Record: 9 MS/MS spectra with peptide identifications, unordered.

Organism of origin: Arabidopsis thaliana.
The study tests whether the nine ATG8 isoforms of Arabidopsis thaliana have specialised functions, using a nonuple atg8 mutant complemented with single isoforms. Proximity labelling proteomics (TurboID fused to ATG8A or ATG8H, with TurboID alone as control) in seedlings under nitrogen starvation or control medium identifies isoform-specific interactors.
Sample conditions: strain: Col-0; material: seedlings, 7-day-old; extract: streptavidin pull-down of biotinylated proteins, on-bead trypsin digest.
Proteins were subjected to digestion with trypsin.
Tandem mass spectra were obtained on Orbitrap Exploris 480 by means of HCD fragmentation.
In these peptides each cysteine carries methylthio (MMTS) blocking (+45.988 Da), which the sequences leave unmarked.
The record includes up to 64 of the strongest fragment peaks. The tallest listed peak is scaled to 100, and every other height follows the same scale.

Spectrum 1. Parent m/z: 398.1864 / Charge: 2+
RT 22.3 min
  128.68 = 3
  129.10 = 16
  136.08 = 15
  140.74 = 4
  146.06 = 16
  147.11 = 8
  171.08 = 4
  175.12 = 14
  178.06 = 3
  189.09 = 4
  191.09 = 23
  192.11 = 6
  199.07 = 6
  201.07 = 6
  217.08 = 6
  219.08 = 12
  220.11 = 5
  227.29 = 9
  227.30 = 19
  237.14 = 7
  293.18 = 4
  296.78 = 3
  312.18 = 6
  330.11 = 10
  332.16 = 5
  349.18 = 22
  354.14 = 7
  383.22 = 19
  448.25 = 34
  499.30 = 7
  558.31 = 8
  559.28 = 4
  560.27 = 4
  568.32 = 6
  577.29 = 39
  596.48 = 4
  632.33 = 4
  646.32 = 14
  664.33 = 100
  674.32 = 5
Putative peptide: MSEVSSR
Conf.: 99%
Modifications: none
Calculated mass: 794.3593 Da
Mass error: -1.3 ppm
Matched intensity: 62%
Bond coverage: 5 of 6
Fragment ions: 175.12 (y(1) +R), 349.18 (y(3) +SS), 448.25 (y(4) +V), 577.29 (y(5) +E), 664.33 (y(6) +S), 219.08 (b(2) +MS), 332.16 (y(3)-17), 559.28 (y(5)-18), 560.27 (y(5)-17), 646.32 (y(6)-18), 201.07 (b(2)-18), 330.11 (b(3)-18), 191.09 (a(2)), 189.09 (internal SE-28), 199.07 (internal SE-18), 217.08 (internal SE)

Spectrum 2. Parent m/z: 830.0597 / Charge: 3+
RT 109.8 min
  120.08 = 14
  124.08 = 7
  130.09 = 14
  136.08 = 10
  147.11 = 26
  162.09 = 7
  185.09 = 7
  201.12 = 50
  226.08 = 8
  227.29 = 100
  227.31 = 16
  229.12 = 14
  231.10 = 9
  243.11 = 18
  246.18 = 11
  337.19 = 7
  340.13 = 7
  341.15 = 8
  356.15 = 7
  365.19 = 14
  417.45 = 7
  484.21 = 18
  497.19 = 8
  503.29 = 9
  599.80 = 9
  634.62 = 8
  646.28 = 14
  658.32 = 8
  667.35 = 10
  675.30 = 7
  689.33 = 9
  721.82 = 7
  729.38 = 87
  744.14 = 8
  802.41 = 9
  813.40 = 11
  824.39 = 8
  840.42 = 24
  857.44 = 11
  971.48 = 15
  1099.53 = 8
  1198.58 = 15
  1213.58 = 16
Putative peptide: DIGPSLTEICSINQNQPEEQVK
Conf.: 90%
Modifications: only the fixed ones
Calculated mass: 2487.1621 Da
Mass error: -2.0 ppm
Matched intensity: 56%
Bond coverage: 10 of 21
Fragment ions: 147.11 (y(1) +K), 246.18 (y(2) +V), 503.29 (y(4) +EQ), 729.38 (y(6) +PE), 365.19 (y(6)(2+)), 857.44 (y(7) +Q), 971.48 (y(8) +N), 1099.53 (y(9) +Q), 1213.58 (y(10) +N), 229.12 (b(2) +DI), 813.40 (b(8)), 130.09 (y(1)-17), 840.42 (y(7)-17), 201.12 (a(2)), 824.39 (precursor-17(3+)), 185.09 (internal PS), 231.10 (internal TE), 243.11 (internal NQ), 356.15 (internal PEE), 484.21 (internal QPEE)

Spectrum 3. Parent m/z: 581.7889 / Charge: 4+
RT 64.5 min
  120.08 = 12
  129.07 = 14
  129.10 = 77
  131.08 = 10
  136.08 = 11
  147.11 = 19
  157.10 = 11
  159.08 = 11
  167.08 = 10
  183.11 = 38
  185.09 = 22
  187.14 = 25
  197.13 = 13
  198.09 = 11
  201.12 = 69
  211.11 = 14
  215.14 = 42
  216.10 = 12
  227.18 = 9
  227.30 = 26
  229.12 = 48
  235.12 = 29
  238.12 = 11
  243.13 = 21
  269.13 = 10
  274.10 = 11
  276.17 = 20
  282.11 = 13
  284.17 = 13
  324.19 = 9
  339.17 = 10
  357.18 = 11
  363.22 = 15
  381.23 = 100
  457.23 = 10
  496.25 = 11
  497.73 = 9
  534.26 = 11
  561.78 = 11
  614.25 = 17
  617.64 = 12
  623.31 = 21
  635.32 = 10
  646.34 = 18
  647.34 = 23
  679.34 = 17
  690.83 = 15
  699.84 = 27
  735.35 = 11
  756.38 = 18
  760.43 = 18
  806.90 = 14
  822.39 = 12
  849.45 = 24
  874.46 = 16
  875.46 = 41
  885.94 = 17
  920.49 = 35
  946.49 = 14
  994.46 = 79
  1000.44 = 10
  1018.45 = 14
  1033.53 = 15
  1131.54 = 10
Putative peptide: EVIDPSATIEFKPNTADDPHK
Conf.: 99%
Modifications: none
Calculated mass: 2323.1332 Da
Mass error: -2.9 ppm
Matched intensity: 48%
Bond coverage: 13 of 20
Fragment ions: 147.11 (y(1) +K), 284.17 (y(2) +H), 381.23 (y(3) +P), 496.25 (y(4) +D), 994.46 (y(9)), 497.73 (y(9)(2+)), 561.78 (y(10)(2+) +K), 635.32 (y(11)(2+) +F), 699.84 (y(12)(2+) +E), 756.38 (y(13)(2+) +I), 806.90 (y(14)(2+) +T), 885.94 (y(16)(2+) +SA), 623.31 (y(17)(3+) +P), 229.12 (b(2) +EV), 457.23 (b(4) +ID), 129.10 (y(1)-18), 363.22 (y(3)-18), 690.83 (y(12)-18(2+)), 211.11 (b(2)-18), 324.19 (b(3)-18), 201.12 (a(2)), 357.18 (internal PSAT), 614.25 (internal PNTADD), 120.08 (imm. F)

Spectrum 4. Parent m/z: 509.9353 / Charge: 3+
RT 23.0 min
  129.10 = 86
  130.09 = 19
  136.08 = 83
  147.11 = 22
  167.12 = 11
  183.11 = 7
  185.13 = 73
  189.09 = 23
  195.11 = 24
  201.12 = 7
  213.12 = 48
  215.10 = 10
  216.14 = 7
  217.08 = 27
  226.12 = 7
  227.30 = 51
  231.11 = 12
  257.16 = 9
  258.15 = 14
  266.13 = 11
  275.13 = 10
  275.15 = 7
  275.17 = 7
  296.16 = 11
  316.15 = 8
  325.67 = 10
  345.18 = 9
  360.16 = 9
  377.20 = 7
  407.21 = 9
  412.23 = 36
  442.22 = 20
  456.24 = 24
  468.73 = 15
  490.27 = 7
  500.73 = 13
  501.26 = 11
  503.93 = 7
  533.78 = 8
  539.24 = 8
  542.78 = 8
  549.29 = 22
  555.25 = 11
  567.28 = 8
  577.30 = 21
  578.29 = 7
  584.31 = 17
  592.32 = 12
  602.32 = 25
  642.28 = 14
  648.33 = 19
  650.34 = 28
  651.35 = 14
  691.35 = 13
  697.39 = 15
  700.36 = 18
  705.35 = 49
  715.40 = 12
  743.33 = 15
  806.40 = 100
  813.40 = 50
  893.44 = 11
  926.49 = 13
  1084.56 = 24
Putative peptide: KSEVGTIYTHHQK
Conf.: 99%
Modifications: none
Calculated mass: 1526.7841 Da
Mass error: -0.0 ppm
Matched intensity: 47%
Bond coverage: 12 of 12
Fragment ions: 147.11 (y(1) +K), 275.17 (y(2) +Q), 412.23 (y(3) +H), 549.29 (y(4) +H), 275.15 (y(4)(2+)), 650.34 (y(5) +T), 325.67 (y(5)(2+)), 813.40 (y(6) +Y), 407.21 (y(6)(2+)), 926.49 (y(7) +I), 1084.56 (y(9) +GT), 542.78 (y(9)(2+)), 592.32 (y(10)(2+) +V), 700.36 (y(12)(2+) +SE), 216.14 (b(2) +KS), 345.18 (b(3) +E), 501.26 (b(5) +VG), 602.32 (b(6) +T), 715.40 (b(7) +I), 691.35 (b(12)(2+)), 129.10 (y(1)-18), 130.09 (y(1)-17), 257.16 (y(2)-18), 258.15 (y(2)-17), 533.78 (y(9)-18(2+)), 584.31 (b(6)-18), 697.39 (b(7)-18), 503.93 (precursor-18(3+)), 316.15 (internal SEV), 539.24 (internal YTHH), 136.08 (imm. Y)

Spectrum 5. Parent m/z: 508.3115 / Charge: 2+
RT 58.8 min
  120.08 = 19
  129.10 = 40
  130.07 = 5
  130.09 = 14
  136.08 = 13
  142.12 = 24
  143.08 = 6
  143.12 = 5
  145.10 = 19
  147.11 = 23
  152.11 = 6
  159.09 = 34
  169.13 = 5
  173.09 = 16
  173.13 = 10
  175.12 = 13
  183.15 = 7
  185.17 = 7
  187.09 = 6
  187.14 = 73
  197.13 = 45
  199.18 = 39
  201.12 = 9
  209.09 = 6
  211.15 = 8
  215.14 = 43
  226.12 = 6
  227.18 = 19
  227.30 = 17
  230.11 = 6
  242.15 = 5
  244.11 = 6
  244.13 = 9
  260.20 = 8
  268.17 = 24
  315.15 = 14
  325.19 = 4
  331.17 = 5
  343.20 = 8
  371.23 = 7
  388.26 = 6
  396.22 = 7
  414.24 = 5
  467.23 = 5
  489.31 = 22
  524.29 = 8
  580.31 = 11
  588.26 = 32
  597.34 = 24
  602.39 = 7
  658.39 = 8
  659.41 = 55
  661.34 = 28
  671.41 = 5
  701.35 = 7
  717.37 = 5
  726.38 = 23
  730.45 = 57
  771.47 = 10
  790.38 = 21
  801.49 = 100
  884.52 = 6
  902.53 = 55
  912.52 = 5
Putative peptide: ITAAGLTQLK
Conf.: 99%
Modifications: none
Calculated mass: 1014.6073 Da
Mass error: +1.1 ppm
Matched intensity: 59%
Bond coverage: 9 of 9
Fragment ions: 147.11 (y(1) +K), 260.20 (y(2) +L), 388.26 (y(3) +Q), 489.31 (y(4) +T), 602.39 (y(5) +L), 659.41 (y(6) +G), 730.45 (y(7) +A), 801.49 (y(8) +A), 902.53 (y(9) +T), 215.14 (b(2) +IT), 414.24 (b(5) +AAG), 129.10 (y(1)-18), 130.09 (y(1)-17), 371.23 (y(3)-17), 884.52 (y(9)-18), 197.13 (b(2)-18), 268.17 (b(3)-18), 396.22 (b(5)-18), 187.14 (a(2)), 143.08 (internal AA), 145.10 (internal TA-28), 173.09 (internal TA), 226.12 (internal TAA-18), 230.11 (internal TQ), 242.15 (internal QL), 244.13 (internal TAA), 325.19 (internal LTQ-18), 343.20 (internal LTQ)

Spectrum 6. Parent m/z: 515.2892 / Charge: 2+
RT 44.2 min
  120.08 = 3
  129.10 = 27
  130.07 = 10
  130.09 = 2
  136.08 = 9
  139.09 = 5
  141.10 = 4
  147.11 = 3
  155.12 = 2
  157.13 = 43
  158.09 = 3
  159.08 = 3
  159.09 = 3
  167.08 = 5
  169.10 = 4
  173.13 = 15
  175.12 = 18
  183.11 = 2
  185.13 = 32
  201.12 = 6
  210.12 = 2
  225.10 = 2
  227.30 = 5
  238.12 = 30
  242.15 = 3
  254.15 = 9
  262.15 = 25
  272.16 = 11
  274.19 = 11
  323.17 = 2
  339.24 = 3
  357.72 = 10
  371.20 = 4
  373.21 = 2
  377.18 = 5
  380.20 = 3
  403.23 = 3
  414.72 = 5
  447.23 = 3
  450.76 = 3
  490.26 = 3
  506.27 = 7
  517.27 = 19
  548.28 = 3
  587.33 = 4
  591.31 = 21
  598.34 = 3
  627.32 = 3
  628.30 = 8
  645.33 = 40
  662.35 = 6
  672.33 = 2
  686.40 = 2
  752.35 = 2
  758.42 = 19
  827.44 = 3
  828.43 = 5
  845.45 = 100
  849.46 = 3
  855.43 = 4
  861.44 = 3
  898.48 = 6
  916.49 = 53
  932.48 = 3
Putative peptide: IASLQNEVR
Conf.: 99%
Modifications: none
Calculated mass: 1028.5615 Da
Mass error: +2.3 ppm
Matched intensity: 64%
Bond coverage: 8 of 8
Fragment ions: 175.12 (y(1) +R), 274.19 (y(2) +V), 403.23 (y(3) +E), 517.27 (y(4) +N), 645.33 (y(5) +Q), 323.17 (y(5)(2+)), 758.42 (y(6) +L), 845.45 (y(7) +S), 916.49 (y(8) +A), 185.13 (b(2) +IA), 272.16 (b(3) +S), 158.09 (y(1)-17), 627.32 (y(5)-18), 628.30 (y(5)-17), 371.20 (y(6)-17(2+)), 827.44 (y(7)-18), 828.43 (y(7)-17), 414.72 (y(7)-17(2+)), 898.48 (y(8)-18), 254.15 (b(3)-18), 157.13 (a(2)), 159.08 (internal AS), 173.13 (internal SL-28), 183.11 (internal SL-18), 201.12 (internal SL), 242.15 (internal LQ)

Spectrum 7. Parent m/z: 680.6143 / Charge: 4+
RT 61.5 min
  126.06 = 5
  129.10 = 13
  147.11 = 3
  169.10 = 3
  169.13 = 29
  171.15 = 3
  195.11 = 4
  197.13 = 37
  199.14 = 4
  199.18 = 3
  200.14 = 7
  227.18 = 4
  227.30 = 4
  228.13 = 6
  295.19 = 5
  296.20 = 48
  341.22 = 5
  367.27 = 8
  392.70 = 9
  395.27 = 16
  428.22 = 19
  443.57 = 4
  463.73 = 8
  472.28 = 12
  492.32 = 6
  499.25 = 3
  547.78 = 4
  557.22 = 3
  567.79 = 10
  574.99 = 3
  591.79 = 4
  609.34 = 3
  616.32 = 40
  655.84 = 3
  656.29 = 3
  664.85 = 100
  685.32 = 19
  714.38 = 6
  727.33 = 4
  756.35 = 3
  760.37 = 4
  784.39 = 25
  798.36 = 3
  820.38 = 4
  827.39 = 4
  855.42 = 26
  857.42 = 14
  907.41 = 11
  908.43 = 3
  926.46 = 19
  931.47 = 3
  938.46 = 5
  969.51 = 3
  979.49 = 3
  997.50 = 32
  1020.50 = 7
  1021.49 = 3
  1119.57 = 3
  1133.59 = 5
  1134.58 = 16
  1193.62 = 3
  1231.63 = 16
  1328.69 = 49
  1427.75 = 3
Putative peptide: KPEDGSAVAAAPVVVPPPVEEAHPVEK
Conf.: 99%
Modifications: none
Calculated mass: 2718.4228 Da
Mass error: +1.9 ppm
Matched intensity: 84%
Bond coverage: 15 of 26
Fragment ions: 147.11 (y(1) +K), 472.28 (y(4) +PVE), 609.34 (y(5) +H), 938.46 (y(8) +EEA), 1134.58 (y(10) +PV), 567.79 (y(10)(2+)), 1231.63 (y(11) +P), 616.32 (y(11)(2+)), 1328.69 (y(12) +P), 664.85 (y(12)(2+)), 443.57 (y(12)(3+)), 1427.75 (y(13) +V), 714.38 (y(13)(2+)), 574.99 (y(16)(3+) +PVV), 685.32 (b(7)), 784.39 (b(8) +V), 392.70 (b(8)(2+)), 855.42 (b(9) +A), 428.22 (b(9)(2+)), 926.46 (b(10) +A), 463.73 (b(10)(2+)), 997.50 (b(11) +A), 499.25 (b(11)(2+)), 547.78 (b(12)(2+) +P), 1193.62 (b(13) +V), 129.10 (y(1)-18), 1020.50 (y(9)-17), 655.84 (y(12)-18(2+)), 169.10 (b(3)-18(2+)), 979.49 (b(11)-18), 969.51 (a(11)), 169.13 (internal PV-28), 171.15 (internal VV-28), 195.11 (internal PP), 197.13 (internal PV), 199.14 (internal VV), 296.20 (internal PVV), 395.27 (internal PVVV), 492.32 (internal PVVVP), 557.22 (internal PEDGSA)

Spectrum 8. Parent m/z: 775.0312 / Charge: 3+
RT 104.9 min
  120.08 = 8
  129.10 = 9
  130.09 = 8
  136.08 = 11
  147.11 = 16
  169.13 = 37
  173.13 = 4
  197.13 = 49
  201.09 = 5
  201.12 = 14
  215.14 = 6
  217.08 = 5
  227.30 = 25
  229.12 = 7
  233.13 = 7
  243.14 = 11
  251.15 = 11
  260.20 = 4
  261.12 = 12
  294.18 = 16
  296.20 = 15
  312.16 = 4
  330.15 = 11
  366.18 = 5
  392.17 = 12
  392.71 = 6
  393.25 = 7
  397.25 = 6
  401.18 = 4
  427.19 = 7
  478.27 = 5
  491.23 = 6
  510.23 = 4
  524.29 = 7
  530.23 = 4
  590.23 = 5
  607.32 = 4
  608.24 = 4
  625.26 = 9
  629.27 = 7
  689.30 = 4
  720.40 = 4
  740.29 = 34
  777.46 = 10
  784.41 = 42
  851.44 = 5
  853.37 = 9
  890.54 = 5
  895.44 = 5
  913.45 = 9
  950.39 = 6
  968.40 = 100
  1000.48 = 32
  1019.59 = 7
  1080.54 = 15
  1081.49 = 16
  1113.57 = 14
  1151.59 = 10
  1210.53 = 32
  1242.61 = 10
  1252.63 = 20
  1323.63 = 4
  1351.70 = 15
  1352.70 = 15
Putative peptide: HLDGSDDLDIELSEPYMVFK
Conf.: 99%
Modifications: none
Calculated mass: 2322.0726 Da
Mass error: -0.3 ppm
Matched intensity: 69%
Bond coverage: 16 of 19
Fragment ions: 147.11 (y(1) +K), 294.18 (y(2) +F), 393.25 (y(3) +V), 197.13 (y(3)(2+)), 524.29 (y(4) +M), 784.41 (y(6) +PY), 392.71 (y(6)(2+)), 913.45 (y(7) +E), 1000.48 (y(8) +S), 1113.57 (y(9) +L), 1242.61 (y(10) +E), 251.15 (b(2) +HL), 366.18 (b(3) +D), 510.23 (b(5) +GS), 625.26 (b(6) +D), 740.29 (b(7) +D), 853.37 (b(8) +L), 427.19 (b(8)(2+)), 968.40 (b(9) +D), 1081.49 (b(10) +I), 1210.53 (b(11) +E), 129.10 (y(1)-18), 130.09 (y(1)-17), 895.44 (y(7)-18), 950.39 (b(9)-18), 173.13 (internal LS-28), 201.12 (internal LS), 215.14 (internal IE-28), 217.08 (internal SE), 229.12 (internal LD), 233.13 (internal PY-28), 243.14 (internal IE), 261.12 (internal PY), 392.17 (internal PYM), 491.23 (internal PYMV), 120.08 (imm. F), 136.08 (imm. Y)

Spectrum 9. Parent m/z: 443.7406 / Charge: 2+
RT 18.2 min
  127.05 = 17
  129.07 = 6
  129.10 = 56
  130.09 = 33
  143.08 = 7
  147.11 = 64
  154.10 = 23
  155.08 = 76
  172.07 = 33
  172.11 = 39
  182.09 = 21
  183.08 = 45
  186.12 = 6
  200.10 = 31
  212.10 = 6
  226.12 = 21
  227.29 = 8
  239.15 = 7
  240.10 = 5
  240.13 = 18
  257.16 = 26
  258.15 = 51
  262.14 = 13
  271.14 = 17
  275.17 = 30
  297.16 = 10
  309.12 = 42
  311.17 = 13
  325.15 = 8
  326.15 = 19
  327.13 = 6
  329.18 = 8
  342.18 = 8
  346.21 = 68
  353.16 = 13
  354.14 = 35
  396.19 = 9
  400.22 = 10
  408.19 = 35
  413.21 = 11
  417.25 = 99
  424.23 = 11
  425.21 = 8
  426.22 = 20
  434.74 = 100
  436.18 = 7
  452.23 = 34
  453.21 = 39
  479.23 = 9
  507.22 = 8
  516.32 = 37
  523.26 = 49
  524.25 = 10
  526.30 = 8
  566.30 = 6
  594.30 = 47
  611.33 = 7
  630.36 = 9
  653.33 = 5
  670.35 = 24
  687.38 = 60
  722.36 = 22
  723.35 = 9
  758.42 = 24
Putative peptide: QAGNVAAQK
Conf.: 99%
Modifications: none
Calculated mass: 885.4668 Da
Mass error: -0.2 ppm
Matched intensity: 73%
Bond coverage: 8 of 8
Fragment ions: 147.11 (y(1) +K), 275.17 (y(2) +Q), 346.21 (y(3) +A), 417.25 (y(4) +A), 516.32 (y(5) +V), 630.36 (y(6) +N), 687.38 (y(7) +G), 758.42 (y(8) +A), 200.10 (b(2) +QA), 129.10 (y(1)-18), 130.09 (y(1)-17), 257.16 (y(2)-18), 258.15 (y(2)-17), 329.18 (y(3)-17), 400.22 (y(4)-17), 670.35 (y(7)-17), 182.09 (b(2)-18), 183.08 (b(2)-17), 240.10 (b(3)-17), 353.16 (b(4)-18), 354.14 (b(4)-17), 452.23 (b(5)-18), 453.21 (b(5)-17), 523.26 (b(6)-18), 524.25 (b(6)-17), 594.30 (b(7)-18), 722.36 (b(8)-18), 723.35 (b(8)-17), 172.11 (a(2)), 434.74 (precursor-18(2+)), 129.07 (internal AG), 143.08 (internal AA), 172.07 (internal GN), 271.14 (internal GNV), 342.18 (internal AGNV)